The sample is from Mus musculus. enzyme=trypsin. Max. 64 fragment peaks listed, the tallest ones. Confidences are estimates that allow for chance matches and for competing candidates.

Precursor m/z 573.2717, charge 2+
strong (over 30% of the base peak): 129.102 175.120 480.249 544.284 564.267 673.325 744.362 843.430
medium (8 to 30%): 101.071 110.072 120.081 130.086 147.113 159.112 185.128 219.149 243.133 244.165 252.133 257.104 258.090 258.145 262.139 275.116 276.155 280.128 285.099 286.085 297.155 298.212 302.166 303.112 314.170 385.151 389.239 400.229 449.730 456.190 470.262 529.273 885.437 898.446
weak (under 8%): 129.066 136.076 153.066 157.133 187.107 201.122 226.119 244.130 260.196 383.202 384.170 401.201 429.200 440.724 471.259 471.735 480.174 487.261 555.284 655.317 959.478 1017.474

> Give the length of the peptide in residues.
10 residues long.

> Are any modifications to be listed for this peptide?
Yes, this peptide carries propionamide on C2.

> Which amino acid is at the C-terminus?
Arginine, symbol R.

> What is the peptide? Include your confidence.
QC(pam)VAEGSPQR, probability 90%

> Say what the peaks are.
  101.071 a1
  175.120 y1
  226.119 int(PQ)
  275.116 a2
  285.099 b2-18
  286.085 b2-17
  303.112 b2
  383.202 y3-17
  384.170 b3-18
  385.151 b3-17
  400.229 y3
  456.190 b4-17
  487.261 y4
  544.284 y5
  564.267 parent-18(2+)
  655.317 y6-18
  673.325 y6
  744.362 y7
  843.430 y8
  1017.474 y9

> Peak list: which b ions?
b2.